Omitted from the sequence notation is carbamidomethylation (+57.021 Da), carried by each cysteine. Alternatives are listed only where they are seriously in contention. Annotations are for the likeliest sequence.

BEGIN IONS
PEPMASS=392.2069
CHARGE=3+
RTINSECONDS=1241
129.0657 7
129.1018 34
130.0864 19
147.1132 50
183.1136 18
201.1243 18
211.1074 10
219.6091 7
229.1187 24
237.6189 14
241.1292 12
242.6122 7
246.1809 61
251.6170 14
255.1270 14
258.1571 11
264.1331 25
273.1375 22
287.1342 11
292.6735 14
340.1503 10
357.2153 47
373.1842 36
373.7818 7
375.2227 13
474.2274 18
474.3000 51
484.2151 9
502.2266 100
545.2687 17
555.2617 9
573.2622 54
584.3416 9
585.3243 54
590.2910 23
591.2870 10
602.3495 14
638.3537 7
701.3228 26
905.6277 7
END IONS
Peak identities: y1 (147.1132) | y2 (246.1809) | y3 (375.2227) | y4 (474.3000) | y5 (602.3495) | b2 (258.1571) | b3 (373.1842) | b4 (502.2266) | b4^2 (251.6170) | b5 (573.2622) | b5^2 (287.1342) | b6 (701.3228) | y1-H2O (129.1018) | y1-NH3 (130.0864) | y3-H2O (357.2153) | y5-H2O (584.3416) | y5-NH3 (585.3243) | y5-H2O^2 (292.6735) | b2-NH3 (241.1292) | b4-H2O (484.2151) | b4-H2O^2 (242.6122) | b5-H2O (555.2617) | a5 (545.2687) | internal VE-CO (201.1243) | internal VE-H2O (211.1074) | internal VE (229.1187)
Suggested sequence: TRDEAQVEVK
Estimated probability: 0.99
Other possibilities: none
Modified residues: none; Elemental formula: C48H83N15O19; Mass error: -0.1 ppm; Matched intensity: 79%; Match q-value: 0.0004; Observed mass: 1173.599 Da; Order not shown by the fragments: T1-R2

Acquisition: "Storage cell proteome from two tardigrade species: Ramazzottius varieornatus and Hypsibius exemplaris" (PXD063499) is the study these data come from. The study covers Ramazzottius varieornatus and Hypsibius exemplaris. Experimental condition: material: storage cells; treatment: starved 48 h. The sample was digested using trypsin. Setup: Orbitrap Exploris 480, HCD.